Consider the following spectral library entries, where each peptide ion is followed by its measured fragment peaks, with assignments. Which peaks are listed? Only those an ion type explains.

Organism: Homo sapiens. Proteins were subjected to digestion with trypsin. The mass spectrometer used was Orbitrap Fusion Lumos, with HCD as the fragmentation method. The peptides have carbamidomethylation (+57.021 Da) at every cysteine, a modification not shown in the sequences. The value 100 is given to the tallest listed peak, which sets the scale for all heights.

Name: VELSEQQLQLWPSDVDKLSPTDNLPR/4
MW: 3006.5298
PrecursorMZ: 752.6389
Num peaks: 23
159.090 26 imm(W)
201.122 5 a2
229.116 8 b2
242.184 12 int KL
406.712 5 y7 2+
499.297 4 y4
551.949 23 y15 3+
613.973 4 y16 3+
686.328 6 b6
778.894 8 y14 2+
812.420 10 y7
814.392 9 b7
818.415 4 y15-H2O 2+
827.420 100 y15 2+
899.451 11 y8
920.458 23 y16 2+
927.470 7 b8
977.000 10 y17 2+
1012.534 7 y9
1055.530 15 b9
1140.626 5 y10
1150.604 5 b10-H2O
1168.613 19 b10
Certainty: secure

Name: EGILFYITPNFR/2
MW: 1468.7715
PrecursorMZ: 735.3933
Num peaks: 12
187.070 15 b2
282.143 12 b3-H2O
300.154 42 b3
395.226 15 b4-H2O
413.236 14 b4
533.279 33 y4
634.327 40 y5
723.366 12 b6
747.410 74 y6
910.471 100 y7
1057.541 100 y8
1170.621 43 y9
Certainty: secure